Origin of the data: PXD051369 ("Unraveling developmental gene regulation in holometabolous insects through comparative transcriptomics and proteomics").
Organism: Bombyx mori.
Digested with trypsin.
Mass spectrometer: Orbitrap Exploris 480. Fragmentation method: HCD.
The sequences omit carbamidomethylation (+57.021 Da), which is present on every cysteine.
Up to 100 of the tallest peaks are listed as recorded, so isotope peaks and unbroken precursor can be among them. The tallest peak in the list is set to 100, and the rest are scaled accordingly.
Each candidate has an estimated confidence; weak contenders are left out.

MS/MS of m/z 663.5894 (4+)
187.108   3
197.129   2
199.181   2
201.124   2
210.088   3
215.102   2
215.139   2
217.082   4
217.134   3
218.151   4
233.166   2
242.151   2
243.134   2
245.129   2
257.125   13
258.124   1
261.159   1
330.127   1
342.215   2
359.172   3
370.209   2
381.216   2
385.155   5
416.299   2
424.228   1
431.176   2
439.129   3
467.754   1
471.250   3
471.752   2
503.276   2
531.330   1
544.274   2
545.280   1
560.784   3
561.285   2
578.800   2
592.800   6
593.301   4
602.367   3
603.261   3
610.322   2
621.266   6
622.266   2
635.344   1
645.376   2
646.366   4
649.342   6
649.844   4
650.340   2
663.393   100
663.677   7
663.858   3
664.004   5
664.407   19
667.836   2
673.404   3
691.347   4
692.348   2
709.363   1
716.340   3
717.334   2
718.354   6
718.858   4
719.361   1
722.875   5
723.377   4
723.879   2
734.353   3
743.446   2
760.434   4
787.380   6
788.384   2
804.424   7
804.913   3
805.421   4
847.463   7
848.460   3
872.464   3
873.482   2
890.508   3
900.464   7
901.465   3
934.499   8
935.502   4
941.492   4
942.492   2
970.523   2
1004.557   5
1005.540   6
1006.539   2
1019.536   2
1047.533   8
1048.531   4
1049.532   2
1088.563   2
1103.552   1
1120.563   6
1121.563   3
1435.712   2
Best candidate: GAQIPFNFDLITDVDASSSAADIKR 99%
Modifications: none
Molecular formula: C116H183N31O40
Mass error: +1.7 ppm
Cleavages seen: 15 of 24
From protein: alpha-glucosidase (BmMal1, H9J0L9)
Position in protein: 318-342
Organism: Bombyx mori
Observed mass: 2650.328 Da
Residues whose order the peaks leave open: G1-Q3, P5-L10, I23-R25
Fragment assignments: 416.299 y_3; 531.330 y_4; 602.367 y_5; 673.404 y_6; 760.434 y_7; 847.463 y_8; 424.228 y_8++; 934.499 y_9; 467.754 y_9++; 1005.540 y_10; 503.276 y_10++; 1120.563 y_11; 560.784 y_11++; 610.322 y_12++; 667.836 y_13++; 1435.712 y_14; 718.354 y_14++; 257.125 b_3; 370.209 b_4; 1103.552 b_10; 709.363 y_14-H2O++; 342.215 a_4; 359.172 internal PFN; 431.176 internal TDVD; 621.266 internal PFNFD; 734.353 internal PFNFDL; 561.285 y_11++ isotope; 622.266 internal PFNFD isotope; 718.858 y_14++ isotope; 719.361 y_14++ 2nd isotope; 848.460 y_8 isotope; 935.502 y_9 isotope; 1006.539 y_10 isotope; 1121.563 y_11 isotope
Probable co-eluting peptide: MRDEAIALFHLFYYAK [z=3] - 218.151 y_2; 381.216 y_3; 603.261 b_5; 691.347 y_5; 716.340 b_6; 787.380 b_7; 900.464 b_8; 941.492 y_7; 1047.533 b_9; 1088.563 y_8